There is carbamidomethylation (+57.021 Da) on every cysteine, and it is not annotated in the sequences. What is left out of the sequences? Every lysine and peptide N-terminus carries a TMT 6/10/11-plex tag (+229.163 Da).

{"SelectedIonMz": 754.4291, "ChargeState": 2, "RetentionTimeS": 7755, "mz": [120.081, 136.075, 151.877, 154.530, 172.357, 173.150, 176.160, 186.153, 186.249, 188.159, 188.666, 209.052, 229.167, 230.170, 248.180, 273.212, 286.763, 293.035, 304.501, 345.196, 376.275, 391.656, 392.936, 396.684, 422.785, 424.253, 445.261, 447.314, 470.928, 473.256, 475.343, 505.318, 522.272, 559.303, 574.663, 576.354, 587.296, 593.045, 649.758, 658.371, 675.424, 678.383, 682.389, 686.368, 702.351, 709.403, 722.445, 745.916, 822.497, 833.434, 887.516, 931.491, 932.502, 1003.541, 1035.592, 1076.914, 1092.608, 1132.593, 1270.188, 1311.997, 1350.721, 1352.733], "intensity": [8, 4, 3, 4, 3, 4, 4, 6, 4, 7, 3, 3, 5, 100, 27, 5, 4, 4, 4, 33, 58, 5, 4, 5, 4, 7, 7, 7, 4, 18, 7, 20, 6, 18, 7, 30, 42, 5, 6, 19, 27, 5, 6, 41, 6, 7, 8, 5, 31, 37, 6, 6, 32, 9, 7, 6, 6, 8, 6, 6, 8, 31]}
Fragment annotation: {"cleaved tag": 230.170, "y1": 376.275, "b3": 587.296, "b4": 686.368, "b5": 833.434, "b1": 345.196, "b6": 932.502, "y5": 822.497, "y3": 576.354, "y4": 675.424, "y2": 505.318, "a4": 658.371, "a3": 559.303, "b2": 473.256, "b7": 1003.541, "imm. F": 120.081, "b8": 1132.593, "a2": 445.261, "precursor-NH3++": 745.916}
Proposed peptide: DQNVFVAQ(+0.98)K (99%)
Molecular formula: C62[13C]8H112N14[15N]2O20
Precursor mass error: -0.8 ppm
Matched intensity: 66%
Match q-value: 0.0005
Neutral mass: 1506.844 Da

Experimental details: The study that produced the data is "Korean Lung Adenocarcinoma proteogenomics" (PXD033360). The sample was taken from Homo sapiens. Sample conditions: material: lung tissue; clinical group: never-smoker lung adenocarcinoma without EGFR or ALK alteration; extract: tryptic peptides, high-pH reversed-phase fraction, global proteome; fraction: 10. For digestion, trypsin was used. Instrument: Q Exactive; fragmentation: HCD.